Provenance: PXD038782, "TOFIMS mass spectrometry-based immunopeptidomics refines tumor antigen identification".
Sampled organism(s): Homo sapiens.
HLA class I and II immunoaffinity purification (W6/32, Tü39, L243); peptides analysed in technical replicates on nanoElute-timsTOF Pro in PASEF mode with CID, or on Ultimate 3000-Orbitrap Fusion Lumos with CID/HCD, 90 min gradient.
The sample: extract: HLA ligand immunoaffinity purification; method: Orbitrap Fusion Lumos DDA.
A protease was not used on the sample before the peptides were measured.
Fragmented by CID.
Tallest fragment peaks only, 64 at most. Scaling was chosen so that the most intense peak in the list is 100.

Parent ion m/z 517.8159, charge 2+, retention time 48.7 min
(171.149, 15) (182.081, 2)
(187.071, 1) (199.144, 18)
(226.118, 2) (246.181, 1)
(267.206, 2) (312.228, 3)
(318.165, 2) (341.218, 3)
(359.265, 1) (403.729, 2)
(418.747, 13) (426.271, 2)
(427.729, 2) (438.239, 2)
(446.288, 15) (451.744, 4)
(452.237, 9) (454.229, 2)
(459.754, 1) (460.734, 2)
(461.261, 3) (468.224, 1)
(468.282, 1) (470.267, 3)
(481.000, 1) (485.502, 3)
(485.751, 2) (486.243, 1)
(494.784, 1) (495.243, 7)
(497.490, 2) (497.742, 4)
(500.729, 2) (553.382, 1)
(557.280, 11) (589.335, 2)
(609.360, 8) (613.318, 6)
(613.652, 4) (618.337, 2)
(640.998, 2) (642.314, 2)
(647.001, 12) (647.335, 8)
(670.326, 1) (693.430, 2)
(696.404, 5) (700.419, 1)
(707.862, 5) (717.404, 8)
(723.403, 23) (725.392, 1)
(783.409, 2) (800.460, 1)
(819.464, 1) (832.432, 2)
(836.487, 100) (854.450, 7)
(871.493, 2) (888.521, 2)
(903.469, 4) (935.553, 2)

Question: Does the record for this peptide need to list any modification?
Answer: None.

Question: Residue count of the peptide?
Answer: Residues: 9.

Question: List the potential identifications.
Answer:
* VVINYSIVK | 99%

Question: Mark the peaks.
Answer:
836.49  y7
723.40  y6
199.14  b2
171.15  a2
418.75  y7 2+
609.36  y5
312.23  b3
888.52  b8
935.55  y8
589.34  b5
426.27  b4
871.49  b8-NH3
246.18  y2
359.27  y3
468.28  y8 2+
819.46  y7-NH3

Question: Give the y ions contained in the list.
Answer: y2, y3, y5, y6, y7 and y8.

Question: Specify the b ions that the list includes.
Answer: b2, b3, b4, b5 and b8.

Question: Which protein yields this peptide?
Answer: Ena/VASP-like protein (EVL, Q9UI08), residues 59 to 67.

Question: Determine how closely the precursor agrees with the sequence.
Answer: Expected m/z 517.8159; deviation +0.1 ppm.